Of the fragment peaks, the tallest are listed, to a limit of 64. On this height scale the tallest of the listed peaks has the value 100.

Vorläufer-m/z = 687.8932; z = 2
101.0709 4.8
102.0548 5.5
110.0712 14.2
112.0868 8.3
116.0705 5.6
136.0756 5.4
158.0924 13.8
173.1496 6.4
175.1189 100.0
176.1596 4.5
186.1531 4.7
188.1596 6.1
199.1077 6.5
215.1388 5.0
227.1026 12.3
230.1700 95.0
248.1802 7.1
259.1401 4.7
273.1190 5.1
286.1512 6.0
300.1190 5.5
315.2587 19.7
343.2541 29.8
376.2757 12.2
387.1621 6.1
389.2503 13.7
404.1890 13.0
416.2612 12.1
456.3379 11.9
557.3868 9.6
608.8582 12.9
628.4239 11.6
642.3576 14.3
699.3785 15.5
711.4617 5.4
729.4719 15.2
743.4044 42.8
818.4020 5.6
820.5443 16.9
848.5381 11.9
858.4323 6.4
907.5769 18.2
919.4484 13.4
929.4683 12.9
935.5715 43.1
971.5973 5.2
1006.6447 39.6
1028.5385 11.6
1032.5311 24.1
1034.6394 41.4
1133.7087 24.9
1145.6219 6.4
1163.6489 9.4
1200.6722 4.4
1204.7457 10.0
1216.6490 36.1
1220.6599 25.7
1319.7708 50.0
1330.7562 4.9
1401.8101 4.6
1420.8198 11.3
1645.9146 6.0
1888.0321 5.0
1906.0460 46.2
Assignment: [TMT6plex]-ILTATIENN[Deamidated]R
Certainty: very strong, 99%
Also possible: none
PTMs: a TMT 6/10/11-plex tag on the N-terminus and deamidation on N9
Calculated monoisotopic mass: 1373.7717 Da
Mass error: +0.1 ppm
Backbone bonds with an ion: 7 of 9
Assignments: [(175.1189, "y1+"), (404.1890, "y3+"), (818.4020, "y7+"), (919.4484, "y8+"), (1032.5311, "y9+"), (343.2541, "b1+"), (456.3379, "b2+"), (557.3868, "b3+"), (628.4239, "b4+"), (729.4719, "b5+"), (971.5973, "b7+"), (1200.6722, "b9+"), (158.0924, "y1-NH3+"), (273.1190, "y2-NH3+"), (387.1621, "y3-NH3+"), (711.4617, "b5-H2O+"), (315.2587, "a1+"), (102.0548, "immonium E"), (112.0868, "immonium R-NH3"), (230.1700, "tag ion")]

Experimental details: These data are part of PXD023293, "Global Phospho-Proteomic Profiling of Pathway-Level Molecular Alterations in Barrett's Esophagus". This one is from Homo sapiens. Proteolytic enzyme: trypsin. Spectra from Q Exactive HF-X. Charge deconvolution was applied to those fragments whose charge was readable.